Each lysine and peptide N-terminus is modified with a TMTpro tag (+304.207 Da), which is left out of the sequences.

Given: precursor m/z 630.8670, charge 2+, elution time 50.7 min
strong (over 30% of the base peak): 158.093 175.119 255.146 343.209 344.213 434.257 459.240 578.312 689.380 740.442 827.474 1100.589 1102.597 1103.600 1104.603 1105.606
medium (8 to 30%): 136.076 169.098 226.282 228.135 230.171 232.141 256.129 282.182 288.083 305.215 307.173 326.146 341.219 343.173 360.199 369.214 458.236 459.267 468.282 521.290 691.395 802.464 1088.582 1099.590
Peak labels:
  175.119 y1 +R
  232.141 y2 +G
  360.199 y3 +Q
  459.267 y4 +V
  740.442 y7 +PAI
  827.474 y8 +S
  434.257 b1 +E
  521.290 b2 +S
  689.380 b4 +PA
  802.464 b5 +I
  158.093 y1-17
  343.173 y3-17
  256.129 internal SPA
  282.182 internal PAI
  341.219 internal IVQ
  369.214 internal SPAI
  305.215 intact tag
Match: ESPAIVQGR
Confidence in the match: almost certain, 99%
Modified residues: only the fixed ones | Calculated monoisotopic mass: 1259.7158 Da | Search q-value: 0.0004

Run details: Species of origin: Rattus norvegicus. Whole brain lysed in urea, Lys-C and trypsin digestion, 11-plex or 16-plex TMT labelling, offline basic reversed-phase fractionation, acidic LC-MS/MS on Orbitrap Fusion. Sample details: material: whole brain. Digestion protease: trypsin. Precursors were fragmented using HCD; instrument: Orbitrap Fusion.